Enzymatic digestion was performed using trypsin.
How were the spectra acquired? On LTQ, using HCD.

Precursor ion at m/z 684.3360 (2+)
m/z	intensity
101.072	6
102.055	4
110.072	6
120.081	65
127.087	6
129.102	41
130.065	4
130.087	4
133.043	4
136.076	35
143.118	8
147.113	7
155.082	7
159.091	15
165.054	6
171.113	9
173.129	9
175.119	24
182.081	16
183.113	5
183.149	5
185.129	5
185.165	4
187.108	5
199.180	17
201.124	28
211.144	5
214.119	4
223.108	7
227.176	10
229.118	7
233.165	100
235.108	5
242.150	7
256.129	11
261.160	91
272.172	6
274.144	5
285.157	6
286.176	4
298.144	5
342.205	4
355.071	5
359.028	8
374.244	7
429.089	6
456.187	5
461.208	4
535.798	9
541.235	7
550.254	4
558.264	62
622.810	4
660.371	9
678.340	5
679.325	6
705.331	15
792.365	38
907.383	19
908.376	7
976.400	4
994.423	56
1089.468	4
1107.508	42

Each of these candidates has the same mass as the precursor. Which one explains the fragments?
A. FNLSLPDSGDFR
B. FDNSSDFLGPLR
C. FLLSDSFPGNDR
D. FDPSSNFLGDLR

The peptide is FLLSDSFPGNDR (C). How many b and y ions does each candidate match? 1 for A, 1 for B, 10 for C and 1 for D.

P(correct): 99%
Annotation:
a2	233.165
b2	261.160
Imm-F	120.081
y5	558.264
y9	994.423
y10	1107.508
y7	792.365
int. LS	201.124
y1	175.119
y8	907.383
int. LL-CO	199.180
y6	705.331
int. LL	227.176
int. LS-CO	173.129
y5-NH3	541.235
b3	374.244
int. PG	155.082
int. PG-CO	127.087
int. SF	235.108
int. LS-H2O	183.113
y4	461.208